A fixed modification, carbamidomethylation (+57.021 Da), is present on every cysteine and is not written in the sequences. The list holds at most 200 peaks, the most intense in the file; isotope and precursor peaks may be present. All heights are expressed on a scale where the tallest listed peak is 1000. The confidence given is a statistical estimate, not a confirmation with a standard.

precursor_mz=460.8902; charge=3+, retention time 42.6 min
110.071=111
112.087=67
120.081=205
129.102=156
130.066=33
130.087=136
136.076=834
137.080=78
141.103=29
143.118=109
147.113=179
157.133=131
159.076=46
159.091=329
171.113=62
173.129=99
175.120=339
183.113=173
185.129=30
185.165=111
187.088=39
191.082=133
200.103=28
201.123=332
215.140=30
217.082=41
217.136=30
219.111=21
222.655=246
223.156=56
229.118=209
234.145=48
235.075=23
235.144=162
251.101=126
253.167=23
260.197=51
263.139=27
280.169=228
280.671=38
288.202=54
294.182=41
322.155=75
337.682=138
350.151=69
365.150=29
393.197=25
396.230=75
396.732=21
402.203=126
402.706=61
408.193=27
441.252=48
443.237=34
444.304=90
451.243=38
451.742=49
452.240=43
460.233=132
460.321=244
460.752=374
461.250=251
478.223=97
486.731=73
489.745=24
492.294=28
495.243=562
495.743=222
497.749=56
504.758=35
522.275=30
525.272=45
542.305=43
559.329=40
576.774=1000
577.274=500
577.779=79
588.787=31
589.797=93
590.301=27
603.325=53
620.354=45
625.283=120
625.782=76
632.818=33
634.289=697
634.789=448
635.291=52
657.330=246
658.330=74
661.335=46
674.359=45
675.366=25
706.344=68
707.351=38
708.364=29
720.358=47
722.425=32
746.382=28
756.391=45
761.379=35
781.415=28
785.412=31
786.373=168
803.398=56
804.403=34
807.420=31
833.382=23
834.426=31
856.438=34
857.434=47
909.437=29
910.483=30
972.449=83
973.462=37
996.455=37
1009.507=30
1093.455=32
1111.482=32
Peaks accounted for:
ion	m/z
y1 +R	175.120
y3 +LR	444.304
y3²⁺	222.655
y4 +D	559.329
y4²⁺	280.169
y5 +D	674.359
y5²⁺	337.682
y6 +E	803.398
y6²⁺	402.203
y7²⁺ +W	495.243
y8²⁺ +Y	576.774
y9²⁺ +D	634.289
b2 +LD	229.118
y4-NH3	542.305
y5-NH3	657.330
y6-NH3	786.373
y6-H2O²⁺	393.197
y7-NH3	972.449
y7-NH3²⁺	486.731
y9-H2O²⁺	625.283
a2	201.123
int YW-CO	322.155
int YW	350.151
imm. R-NH3	112.087
imm. Y	136.076
imm. W	159.091
imm. Y isotope	137.080
y3²⁺ isotope	223.156
y4²⁺ isotope	280.671
y6²⁺ isotope	402.706
y7²⁺ isotope	495.743
y8²⁺ isotope	577.274
y8²⁺ 2nd isotope	577.779
y9-H2O²⁺ isotope	625.782
y9²⁺ isotope	634.789
y9²⁺ 2nd isotope	635.291
y5-NH3 isotope	658.330
y5 isotope	675.366
y6 isotope	804.403
Assignment: LDYWEDDLRR
Match confidence: 99%
PTMs: none
Molecular formula: C61H89N17O20
Error: +1.3 ppm
Share of listed intensity explained: 60%
Cleavages seen: 8 of 9
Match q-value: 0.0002
Measured neutral mass: 1379.649 Da

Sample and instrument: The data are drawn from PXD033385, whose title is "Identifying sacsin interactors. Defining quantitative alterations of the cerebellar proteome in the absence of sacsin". Organisms in this study: Homo sapiens and Mus musculus. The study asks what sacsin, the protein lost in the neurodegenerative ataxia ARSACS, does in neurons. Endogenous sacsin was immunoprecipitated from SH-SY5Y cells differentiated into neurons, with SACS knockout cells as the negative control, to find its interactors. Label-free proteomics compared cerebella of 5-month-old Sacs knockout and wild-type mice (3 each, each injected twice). Experimental condition: strain: C57BL/6; material: cerebellum; genotype: Sacs knockout; extract: whole tissue lysate (8 M urea); method: Orbitrap Exploris 480. Protease used: trypsin. Fragmentation: HCD.